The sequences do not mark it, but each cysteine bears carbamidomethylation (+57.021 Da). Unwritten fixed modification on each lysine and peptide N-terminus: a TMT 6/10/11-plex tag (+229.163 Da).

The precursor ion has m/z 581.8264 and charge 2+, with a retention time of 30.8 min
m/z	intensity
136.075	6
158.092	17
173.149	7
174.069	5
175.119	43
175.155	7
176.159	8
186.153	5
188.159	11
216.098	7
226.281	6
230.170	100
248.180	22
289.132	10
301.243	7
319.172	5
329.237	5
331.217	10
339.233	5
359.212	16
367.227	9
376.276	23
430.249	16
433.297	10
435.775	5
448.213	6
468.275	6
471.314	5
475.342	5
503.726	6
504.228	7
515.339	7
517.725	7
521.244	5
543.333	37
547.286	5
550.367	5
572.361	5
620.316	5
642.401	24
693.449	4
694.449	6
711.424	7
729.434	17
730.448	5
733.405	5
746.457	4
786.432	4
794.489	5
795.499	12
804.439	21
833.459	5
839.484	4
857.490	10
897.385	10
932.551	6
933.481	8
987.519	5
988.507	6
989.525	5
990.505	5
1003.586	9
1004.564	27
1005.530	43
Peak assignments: 175.119: y1 +R, 521.244: y4 +SQM, 620.316: y5 +V, 733.405: y6 +L, 804.439: y7 +A, 359.212: b1 +E, 430.249: b2 +A, 543.333: b3 +L, 642.401: b4 +V, 729.434: b5 +S, 857.490: b6 +Q, 158.092: y1-NH3, 289.132: y2-NH3, 786.432: y7-H2O, 711.424: b5-H2O, 839.484: b6-H2O, 331.217: a1, 515.339: a3, 230.170: cleaved tag
Best candidate: EALVSQMR, probability 99%
Elemental formula: C46[13C]4H88N13[15N]O15S; Mass error: +0.3 ppm; Taxon: Homo sapiens; Order not shown by the fragments: none

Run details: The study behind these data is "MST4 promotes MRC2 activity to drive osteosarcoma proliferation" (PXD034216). The sample was taken from Homo sapiens. The enzyme used for digestion was trypsin. Data were collected with HCD fragmentation on Orbitrap Fusion.